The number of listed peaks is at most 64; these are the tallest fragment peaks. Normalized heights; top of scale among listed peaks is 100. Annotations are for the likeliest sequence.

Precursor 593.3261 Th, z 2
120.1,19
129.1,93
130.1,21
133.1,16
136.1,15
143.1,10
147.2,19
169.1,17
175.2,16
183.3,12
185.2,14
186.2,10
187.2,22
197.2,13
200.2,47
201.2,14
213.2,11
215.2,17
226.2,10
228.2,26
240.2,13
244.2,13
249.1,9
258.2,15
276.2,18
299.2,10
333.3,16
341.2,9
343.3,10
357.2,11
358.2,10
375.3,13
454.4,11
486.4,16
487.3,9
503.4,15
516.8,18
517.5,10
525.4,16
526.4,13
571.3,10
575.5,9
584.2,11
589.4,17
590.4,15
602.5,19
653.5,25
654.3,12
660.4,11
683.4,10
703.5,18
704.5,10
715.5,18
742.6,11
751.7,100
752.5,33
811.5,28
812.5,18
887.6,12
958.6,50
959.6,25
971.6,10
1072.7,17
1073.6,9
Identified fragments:
y(1) +K	147.2
y(2) +E	276.2
y(3) +V	375.3
y(4) +Q	503.4
y(5) +V	602.5
y(6) +L	715.5
y(8) +DQ	958.6
y(9) +N	1072.7
b(2) +IN	228.2
b(3) +D	343.3
b(6) +QLV	683.4
b(7) +Q	811.5
y(1)-H2O	129.1
y(2)-H2O	258.2
y(4)-NH3	486.4
b(4)-NH3	454.4
a(2)	200.2
b(7) iso1	812.5
y(8) iso1	959.6
y(9) iso1	1073.6
Peptide matches:
  INDQLVQVEK (99%)
Molecular formula: C51H88N14O18
Calculated mass: 1184.6401 Da
Precursor mass error: -2.1 ppm
Cleavages seen: 9 of 9
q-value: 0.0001
Protein match: Glutamate carboxypeptidase 2 (A0A913XF47)
Residues: 667-676
Organism: Exaiptasia diaphana
Observed mass: 1184.638 Da
Order not shown by the fragments: none

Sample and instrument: This sample is of Exaiptasia diaphana origin. The sample: material: host tissue fraction (symbionts removed). Protease: trypsin. Fragmentation by HCD; spectra measured on Orbitrap Fusion Lumos. Expect fragment mass errors of up to 0.5 m/z.